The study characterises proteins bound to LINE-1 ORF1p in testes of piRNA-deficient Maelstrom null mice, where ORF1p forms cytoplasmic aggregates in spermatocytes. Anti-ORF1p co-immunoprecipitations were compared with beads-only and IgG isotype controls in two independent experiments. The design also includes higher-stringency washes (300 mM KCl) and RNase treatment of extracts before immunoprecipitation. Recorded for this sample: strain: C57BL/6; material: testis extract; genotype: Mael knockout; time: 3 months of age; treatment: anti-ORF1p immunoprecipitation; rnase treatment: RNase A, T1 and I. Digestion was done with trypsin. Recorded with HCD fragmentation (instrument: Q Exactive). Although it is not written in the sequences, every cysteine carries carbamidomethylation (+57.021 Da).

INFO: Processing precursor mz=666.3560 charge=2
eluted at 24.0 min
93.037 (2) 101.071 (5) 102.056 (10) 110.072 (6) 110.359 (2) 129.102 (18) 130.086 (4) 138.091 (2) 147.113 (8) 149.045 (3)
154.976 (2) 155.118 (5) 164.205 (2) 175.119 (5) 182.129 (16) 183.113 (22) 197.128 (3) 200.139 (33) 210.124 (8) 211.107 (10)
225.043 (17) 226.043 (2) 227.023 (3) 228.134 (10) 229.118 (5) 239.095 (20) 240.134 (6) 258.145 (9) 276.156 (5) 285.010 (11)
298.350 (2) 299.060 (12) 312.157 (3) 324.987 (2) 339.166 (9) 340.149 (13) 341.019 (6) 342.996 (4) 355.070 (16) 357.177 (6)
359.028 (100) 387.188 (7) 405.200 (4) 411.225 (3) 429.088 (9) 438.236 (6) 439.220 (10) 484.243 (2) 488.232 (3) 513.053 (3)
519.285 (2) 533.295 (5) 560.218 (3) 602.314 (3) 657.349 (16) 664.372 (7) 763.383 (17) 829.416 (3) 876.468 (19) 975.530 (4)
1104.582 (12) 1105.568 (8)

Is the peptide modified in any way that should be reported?
The answer is no.

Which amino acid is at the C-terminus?
Lysine, i.e. K.

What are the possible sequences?
QVEVLTEKEEK [confident]

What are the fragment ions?
101.071	a1
102.056	imm(E)
129.102	y1-H2O
130.086	y1-NH3
147.113	y1
200.139	a2
210.124	b2-H2O
211.107	b2-NH3
228.134	b2
258.145	y2-H2O
276.156	y2
339.166	b3-H2O
340.149	b3-NH3
357.177	b3
387.188	y3-H2O
405.200	y3
438.236	b4-H2O
439.220	b4-NH3
533.295	y4
657.349	precursor-H2O^2
763.383	y6
876.468	y7
975.530	y8
1104.582	y9